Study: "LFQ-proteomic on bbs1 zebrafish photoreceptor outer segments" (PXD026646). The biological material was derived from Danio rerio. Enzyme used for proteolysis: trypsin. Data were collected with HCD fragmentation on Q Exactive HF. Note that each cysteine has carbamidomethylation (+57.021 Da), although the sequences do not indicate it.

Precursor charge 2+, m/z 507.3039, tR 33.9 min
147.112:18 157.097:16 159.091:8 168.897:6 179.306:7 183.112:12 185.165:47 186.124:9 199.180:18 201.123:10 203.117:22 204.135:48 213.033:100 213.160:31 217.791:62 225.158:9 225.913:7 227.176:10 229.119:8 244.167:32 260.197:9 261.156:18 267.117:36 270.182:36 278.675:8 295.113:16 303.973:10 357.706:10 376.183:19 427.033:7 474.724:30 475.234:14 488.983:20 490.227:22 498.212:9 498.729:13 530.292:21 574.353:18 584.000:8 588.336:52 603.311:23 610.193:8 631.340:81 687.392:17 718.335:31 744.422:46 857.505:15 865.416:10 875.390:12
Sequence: GVIITSAQPK [almost certain]
Formula: C45H80N12O14
Calculated monoisotopic mass: 1012.5917 Da
Intensity explained: 24%
Backbone bonds with an ion: 6 of 9
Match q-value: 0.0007
From protein: Enoyl-CoA delta isomerase 1, mitochondrial (eci1, A0A8M1P1C1)
Precursor neutral mass: 1012.593 Da
Residues the ladder does not order: G1-V2, S6-Q8
Ions assigned: 147.112 (y(1)), 157.097 (b(2)), 244.167 (y(2)), 270.182 (b(3)), 530.292 (y(5)), 631.340 (y(6)), 744.422 (y(7)), 857.505 (y(8))
Apparently also in the isolation window: M[+15.9949]FDLNGDGK (2+), giving 204.135 (y(2)), 295.113 (b(2)), 376.183 (y(4)), 490.227 (y(5)), 603.311 (y(6)), 718.335 (y(7))